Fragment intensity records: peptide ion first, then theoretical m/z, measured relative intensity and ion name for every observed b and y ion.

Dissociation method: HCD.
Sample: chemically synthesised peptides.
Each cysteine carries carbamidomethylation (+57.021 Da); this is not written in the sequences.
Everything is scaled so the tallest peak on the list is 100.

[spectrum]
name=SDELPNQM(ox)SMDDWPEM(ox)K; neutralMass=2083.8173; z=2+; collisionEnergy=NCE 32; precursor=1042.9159
Mass|rel_int|label
520.244|100|y4
332.109|76|b3
820.823|47|y13^2
203.066|43|b2
706.323|35|y5
294.148|22|y2
1154.449|17|y9
1640.639|14|y13
445.193|10|b4
1301.485|8|y10
423.191|8|y3
1067.417|7|y8
877.365|5|y14^2
147.113|5|y1
784.347|4|b7
542.246|3|b5

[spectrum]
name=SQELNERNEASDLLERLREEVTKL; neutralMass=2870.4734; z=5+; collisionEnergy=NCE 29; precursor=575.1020
Mass|rel_int|label
216.098|100|b2
805.426|52|y20^3
843.121|47|y21^3
500.303|44|y12^3
132.102|42|y1
345.140|21|b3
850.981|19|y14^2
591.335|11|y15^3
567.656|11|y14^3
767.412|9|y19^3
260.197|9|y2
886.499|9|y15^2
381.900|8|y9^3
724.397|7|y18^3
672.364|6|y17^3
634.349|6|y16^3
749.951|5|y12^2

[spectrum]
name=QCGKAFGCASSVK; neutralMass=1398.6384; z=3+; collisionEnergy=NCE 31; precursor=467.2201
Mass|rel_int|label
491.282|100|y5
708.334|98|y7
147.113|72|y1
420.245|63|y4
556.282|61|y11^2
651.313|45|y6
636.297|30|y12^2
926.440|29|y9
855.403|26|y8
246.181|22|y2
333.213|20|y3
326.160|15|y6^2
289.096|12|b2
527.771|10|y10^2
749.340|9|b7
428.205|8|y8^2
692.318|7|b6
627.274|6|b12^2
375.174|6|b7^2
545.250|4|b5
534.224|4|b10^2
346.118|3|b3
354.671|3|y7^2

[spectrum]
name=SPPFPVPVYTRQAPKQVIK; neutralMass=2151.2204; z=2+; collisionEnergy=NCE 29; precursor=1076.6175
Mass|rel_int|label
862.515|100|y15^2
947.023|92|b17^2
1003.565|83|b18^2
1033.101|80|y18^2
1527.901|78|y13
984.575|64|y17^2
185.092|62|b2
429.213|54|b4
1724.022|53|y15
282.145|50|b3
625.334|48|b6
712.472|36|y6
897.489|29|b16^2
764.454|27|y13^2
1440.763|22|b13
1968.143|15|y17
487.324|14|y4
359.265|13|y3
526.266|12|b5
1665.911|11|b15
1793.970|9|b16
1626.969|8|y14

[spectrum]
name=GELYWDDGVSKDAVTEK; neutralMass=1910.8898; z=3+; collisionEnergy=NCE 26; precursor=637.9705
Mass|rel_int|label
725.346|100|y13^2
806.878|81|y14^2
863.420|36|y15^2
632.307|31|y12^2
187.071|27|b2
300.155|21|b3
574.793|8|y11^2
877.463|8|y8
377.203|6|y3
1263.606|4|y12
517.280|4|y10^2
147.113|4|y1
1033.552|4|y10
662.336|4|y6
547.309|4|y5
1148.579|3|y11
463.219|3|b4
276.155|2|y2
790.430|2|y7
476.271|1|y4
439.235|1|y8^2
976.531|1|y9
649.298|1|b5

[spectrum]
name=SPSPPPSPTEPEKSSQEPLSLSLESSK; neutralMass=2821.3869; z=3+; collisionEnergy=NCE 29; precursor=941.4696
Mass|rel_int|label
1060.589|100|y10
1227.616|92|y23^2
185.092|63|b2
1179.090|46|y22^2
1276.142|37|y24^2
850.452|31|y8
650.336|29|y6
1087.037|28|b21^2
1087.047|28|y20^2
923.476|28|y17^2
272.124|26|b3
321.177|22|y3
369.177|19|b4
1189.631|17|y11
1319.658|15|y25^2
1491.754|14|y14
450.219|13|y4
1404.722|12|y13
977.457|11|b10
466.230|11|b5
763.420|11|y7
530.798|10|y10^2
810.428|9|y15^2
234.145|9|y2
1130.553|9|b22^2
1130.563|9|y21^2
563.282|8|b6
563.304|8|y5
881.910|8|b17^2
1317.690|7|y12
147.113|6|y1
1203.553|5|b12
747.367|4|b8

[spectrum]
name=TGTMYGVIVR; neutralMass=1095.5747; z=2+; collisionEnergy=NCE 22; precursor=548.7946
Mass|rel_int|label
706.425|100|y6
543.361|92|y5
837.465|47|y7
260.124|37|b3
469.760|20|y8^2
387.271|20|y3
554.228|19|b5
938.513|15|y8
175.119|13|y1
391.165|12|b4
159.076|10|b2
274.187|9|y2
486.340|7|y4
419.236|7|y7^2
710.318|5|b7
995.534|4|y9
498.271|3|y9^2
823.402|2|b8
353.716|2|y6^2
611.249|2|b6